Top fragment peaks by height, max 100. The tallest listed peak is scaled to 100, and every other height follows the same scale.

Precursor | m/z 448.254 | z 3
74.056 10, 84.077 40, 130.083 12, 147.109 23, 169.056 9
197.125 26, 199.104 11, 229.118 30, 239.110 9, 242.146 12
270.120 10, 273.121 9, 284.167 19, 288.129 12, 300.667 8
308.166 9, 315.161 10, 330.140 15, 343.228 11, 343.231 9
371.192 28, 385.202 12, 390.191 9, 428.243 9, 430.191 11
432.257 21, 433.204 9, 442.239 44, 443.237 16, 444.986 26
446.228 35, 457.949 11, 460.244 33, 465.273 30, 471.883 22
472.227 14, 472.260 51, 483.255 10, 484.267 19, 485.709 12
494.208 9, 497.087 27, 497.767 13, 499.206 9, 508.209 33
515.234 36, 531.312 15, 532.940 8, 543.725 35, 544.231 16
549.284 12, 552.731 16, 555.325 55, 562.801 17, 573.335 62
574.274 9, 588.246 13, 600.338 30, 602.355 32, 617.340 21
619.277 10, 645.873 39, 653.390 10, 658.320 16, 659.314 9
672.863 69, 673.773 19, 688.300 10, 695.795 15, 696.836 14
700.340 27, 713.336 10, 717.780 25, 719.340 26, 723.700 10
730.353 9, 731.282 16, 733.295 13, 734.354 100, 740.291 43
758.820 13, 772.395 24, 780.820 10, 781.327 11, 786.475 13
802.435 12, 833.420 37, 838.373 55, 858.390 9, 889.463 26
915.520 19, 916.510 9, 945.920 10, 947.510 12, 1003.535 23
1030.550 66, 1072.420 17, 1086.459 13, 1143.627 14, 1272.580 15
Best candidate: AKDILEAASTPVK (prob. 90%)
Modified residues: none; Chemical formula: C59H103N15O20; Matched intensity: 6%; Neutral mass: 1341.740 Da; Residues the ladder does not order: A1-K2, E6-A7, S9-T10, P11-K13
Peak labels:
m/z 315.161: b3
m/z 343.231: y3
m/z 428.243: b4
m/z 531.312: y5
m/z 602.355: y6
m/z 802.435: y8
m/z 915.520: y9
m/z 1143.627: y11

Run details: Derived from Cuniculiplasma divulgatum. Recorded for this sample: strain: S5 (JCM 30642T); material: cells; medium: modified DSMZ medium 88. Cleavage enzyme: trypsin.